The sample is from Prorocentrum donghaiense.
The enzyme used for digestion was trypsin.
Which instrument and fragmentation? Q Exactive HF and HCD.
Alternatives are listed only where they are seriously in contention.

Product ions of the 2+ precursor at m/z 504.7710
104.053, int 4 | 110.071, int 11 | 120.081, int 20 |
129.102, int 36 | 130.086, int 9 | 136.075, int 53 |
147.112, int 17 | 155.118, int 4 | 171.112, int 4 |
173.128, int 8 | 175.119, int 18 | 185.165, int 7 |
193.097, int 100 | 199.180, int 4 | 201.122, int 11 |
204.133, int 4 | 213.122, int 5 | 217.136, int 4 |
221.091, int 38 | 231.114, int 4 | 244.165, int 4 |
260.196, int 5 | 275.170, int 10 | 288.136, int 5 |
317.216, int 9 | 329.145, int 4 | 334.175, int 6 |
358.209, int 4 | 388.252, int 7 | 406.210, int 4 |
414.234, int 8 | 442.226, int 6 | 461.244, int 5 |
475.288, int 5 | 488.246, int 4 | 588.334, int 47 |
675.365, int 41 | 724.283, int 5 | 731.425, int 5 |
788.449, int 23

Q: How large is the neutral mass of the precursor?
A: By the relation M = (m/z − 1.00728) × 2, M is 1007.527 Da.

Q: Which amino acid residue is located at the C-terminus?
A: The residue is lysine (K).

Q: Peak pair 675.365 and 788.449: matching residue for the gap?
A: Observed difference: 113.084. Matching residue: leucine or isoleucine (L/I). Residue mass: 113.084.

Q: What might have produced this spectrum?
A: GYLSPSSGLK
Match confidence: very strong
Runners-up: none found

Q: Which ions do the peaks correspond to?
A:
m/z 147.112: y(1)+
m/z 260.196: y(2)+
m/z 317.216: y(3)+
m/z 588.334: y(6)+
m/z 675.365: y(7)+
m/z 788.449: y(8)+
m/z 221.091: b(2)+
m/z 334.175: b(3)+
m/z 129.102: y(1)-H2O+
m/z 130.086: y(1)-NH3+
m/z 193.097: a(2)+
m/z 171.112: int GL
m/z 173.128: int LS-CO
m/z 201.122: int LS
m/z 329.145: int PSSG
m/z 442.226: int PSSGL
m/z 136.075: immonium Y

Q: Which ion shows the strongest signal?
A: The peak at m/z 193.097 is assigned to a(2)+, which represents the first 2 residues (GY), charge 1+, minus CO.

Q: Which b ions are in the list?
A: b2 and b3.

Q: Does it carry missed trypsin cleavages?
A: Missed sites: 0.

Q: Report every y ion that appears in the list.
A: y1, y2, y3, y6, y7 and y8.